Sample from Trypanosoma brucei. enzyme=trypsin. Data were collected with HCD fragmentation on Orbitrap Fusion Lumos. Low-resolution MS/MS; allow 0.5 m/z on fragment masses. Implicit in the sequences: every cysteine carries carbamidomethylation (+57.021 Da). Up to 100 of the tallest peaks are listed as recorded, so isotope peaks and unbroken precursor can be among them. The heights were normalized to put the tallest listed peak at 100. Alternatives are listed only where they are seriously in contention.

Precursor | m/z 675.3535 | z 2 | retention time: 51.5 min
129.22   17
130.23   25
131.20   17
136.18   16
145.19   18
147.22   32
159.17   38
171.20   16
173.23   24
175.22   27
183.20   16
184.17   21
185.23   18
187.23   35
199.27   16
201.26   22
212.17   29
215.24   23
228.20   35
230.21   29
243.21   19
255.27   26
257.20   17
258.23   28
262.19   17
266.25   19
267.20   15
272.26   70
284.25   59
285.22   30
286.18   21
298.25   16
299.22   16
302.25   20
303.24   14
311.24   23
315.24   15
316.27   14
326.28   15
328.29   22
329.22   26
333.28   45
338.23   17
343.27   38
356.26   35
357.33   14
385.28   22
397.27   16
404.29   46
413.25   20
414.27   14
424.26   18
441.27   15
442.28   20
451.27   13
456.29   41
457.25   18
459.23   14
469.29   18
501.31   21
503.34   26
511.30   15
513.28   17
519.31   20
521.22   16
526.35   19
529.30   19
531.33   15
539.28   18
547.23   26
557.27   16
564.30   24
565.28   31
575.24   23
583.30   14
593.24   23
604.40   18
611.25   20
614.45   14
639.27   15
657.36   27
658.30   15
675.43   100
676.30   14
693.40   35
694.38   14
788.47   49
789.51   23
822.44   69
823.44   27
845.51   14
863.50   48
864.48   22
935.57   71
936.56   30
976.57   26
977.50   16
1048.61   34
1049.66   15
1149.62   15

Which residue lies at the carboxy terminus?
It is arginine (R).

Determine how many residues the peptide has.
It contains 11 residues.

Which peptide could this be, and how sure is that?
LSTLLEEYEPR
How sure: almost certain, 99%
Alternative assignments: none in contention

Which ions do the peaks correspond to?
imm Y: 136.18
a2: 173.23
y1: 175.22
b2-18: 183.20
b2: 201.26
y2: 272.26
b3-18: 284.25
b3: 302.25
b4-18: 397.27
y4: 564.30
b6: 657.36
b6 isotope: 658.30
y5: 693.40
y5 isotope: 694.38
y6: 822.44
y6 isotope: 823.44
y7: 935.57
y7 isotope: 936.56
y8: 1048.61
y8 isotope: 1049.66
y9: 1149.62

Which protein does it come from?
Uncharacterized protein (Tb03.30P12.1020, Q57ZA6), residues 321 to 331.

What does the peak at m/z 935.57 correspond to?
What appears at m/z 935.57 is y7, namely the last 7 residues (LEEYEPR), charge 1+.

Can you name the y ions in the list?
y1, y2, y4, y5, y6, y7, y8 and y9.

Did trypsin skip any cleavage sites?
The peptide contains none.